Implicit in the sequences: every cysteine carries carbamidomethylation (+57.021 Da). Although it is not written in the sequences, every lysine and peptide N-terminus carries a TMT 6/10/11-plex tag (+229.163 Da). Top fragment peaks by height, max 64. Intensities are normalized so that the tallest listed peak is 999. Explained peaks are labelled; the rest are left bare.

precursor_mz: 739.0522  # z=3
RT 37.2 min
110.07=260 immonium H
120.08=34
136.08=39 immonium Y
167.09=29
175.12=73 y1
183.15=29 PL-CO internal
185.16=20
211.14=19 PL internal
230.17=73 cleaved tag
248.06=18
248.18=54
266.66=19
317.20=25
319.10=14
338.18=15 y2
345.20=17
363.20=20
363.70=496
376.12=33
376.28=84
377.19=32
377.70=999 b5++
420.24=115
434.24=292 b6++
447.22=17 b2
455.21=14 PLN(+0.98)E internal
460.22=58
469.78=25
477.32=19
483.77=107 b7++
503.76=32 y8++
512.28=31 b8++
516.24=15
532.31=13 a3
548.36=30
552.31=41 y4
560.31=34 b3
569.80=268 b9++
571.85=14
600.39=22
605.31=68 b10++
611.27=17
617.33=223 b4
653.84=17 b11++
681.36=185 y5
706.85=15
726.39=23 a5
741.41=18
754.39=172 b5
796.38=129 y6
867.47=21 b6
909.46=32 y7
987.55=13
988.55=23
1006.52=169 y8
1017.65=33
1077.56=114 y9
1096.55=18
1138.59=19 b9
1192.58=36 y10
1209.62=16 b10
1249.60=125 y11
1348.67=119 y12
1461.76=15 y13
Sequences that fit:
#1 GCIGHIVGDAPLN(+0.98)ETIYR (very strong, 99%)
PTMs: deamidation on N13 | Molecular formula: C94[13C]4H156N25[15N]O30S | Calculated mass: 2214.1306 Da | Intensity explained: 74% | Order not fixed by the main ion series: G1-C2, T15-I16

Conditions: Source organism: Oceanidesulfovibrio marinus. Conditions of this sample: run type: fraction series; strain: CS1; material: cells. Cleaved with trypsin. Peptides were fragmented with HCD and the spectra were recorded on Q Exactive Plus.